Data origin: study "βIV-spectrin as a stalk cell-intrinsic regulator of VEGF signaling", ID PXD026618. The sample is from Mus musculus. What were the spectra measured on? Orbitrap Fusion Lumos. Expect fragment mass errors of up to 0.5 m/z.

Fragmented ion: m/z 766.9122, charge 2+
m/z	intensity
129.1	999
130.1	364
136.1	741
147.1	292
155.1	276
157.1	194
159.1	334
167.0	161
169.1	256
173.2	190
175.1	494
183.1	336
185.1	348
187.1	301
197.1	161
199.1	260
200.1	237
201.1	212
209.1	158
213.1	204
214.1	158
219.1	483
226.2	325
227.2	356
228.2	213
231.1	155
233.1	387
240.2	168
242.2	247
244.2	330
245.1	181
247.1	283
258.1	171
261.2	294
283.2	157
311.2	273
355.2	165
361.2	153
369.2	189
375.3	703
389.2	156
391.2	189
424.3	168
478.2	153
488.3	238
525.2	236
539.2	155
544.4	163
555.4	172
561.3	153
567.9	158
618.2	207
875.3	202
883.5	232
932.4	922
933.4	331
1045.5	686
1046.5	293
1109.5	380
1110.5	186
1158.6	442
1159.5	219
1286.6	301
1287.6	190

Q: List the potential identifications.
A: M(ox)VQLLGSNLSLGER
Assignment confidence: 0.99

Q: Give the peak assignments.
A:
| m/z | ion |
|---|---|
| 175.1 | y1 |
| 361.2 | y3 |
| 561.3 | y5 |
| 875.3 | y8 |
| 932.4 | y9 |
| 1045.5 | y10 |
| 1158.6 | y11 |
| 1286.6 | y12 |
| 247.1 | b2 |
| 375.3 | b3 |
| 488.3 | b4 |
| 157.1 | y1-H2O |
| 544.4 | y5-NH3 |
| 219.1 | a2 |
| 933.4 | y9 iso1 |
| 1046.5 | y10 iso1 |
| 1159.5 | y11 iso1 |
| 1287.6 | y12 iso1 |

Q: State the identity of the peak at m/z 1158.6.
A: Assignment for m/z 1158.6: y11, i.e. the last 11 residues (LLGSNLSLGER), charge 1+.

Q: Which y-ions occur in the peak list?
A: y1, y3, y5, y8, y9, y10, y11 and y12.